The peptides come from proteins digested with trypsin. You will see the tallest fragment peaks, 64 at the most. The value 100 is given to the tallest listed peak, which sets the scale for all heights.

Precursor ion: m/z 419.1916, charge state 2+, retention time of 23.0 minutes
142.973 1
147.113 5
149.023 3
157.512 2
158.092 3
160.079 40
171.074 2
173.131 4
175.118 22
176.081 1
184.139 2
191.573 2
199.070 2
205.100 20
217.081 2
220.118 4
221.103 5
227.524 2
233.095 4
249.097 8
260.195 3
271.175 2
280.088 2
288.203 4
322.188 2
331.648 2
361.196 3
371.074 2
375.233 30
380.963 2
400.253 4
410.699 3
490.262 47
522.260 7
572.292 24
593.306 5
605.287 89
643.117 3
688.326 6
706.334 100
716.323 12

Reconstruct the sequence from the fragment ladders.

A precursor at m/z 419.1916 with charge 2+ means a neutral mass of 836.369 Da.

y ions read from the C-terminal end; the starting point is water plus a proton (19.018):
y1 175.118: +156.100 = R
y2 288.203: +113.085 = L/I
y3 375.233: +87.030 = S
y4 490.262: +115.029 = D
y5 605.287: +115.025 = D
y6 706.334: +101.047 = T
Spacing between the final y ion and MH+: 131.04 = M

MTDDSIR, calculated mass 836.370 Da, is the peptide that was matched. The ladders do not distinguish L from I.

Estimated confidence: 99%
Peaks accounted for:
175.118 → y1
288.203 → y2
375.233 → y3
490.262 → y4
605.287 → y5
706.334 → y6
233.095 → b2
158.092 → y1-NH3
271.175 → y2-NH3
688.326 → y6-H2O
205.100 → a2
199.070 → TD-H2O internal
217.081 → TD internal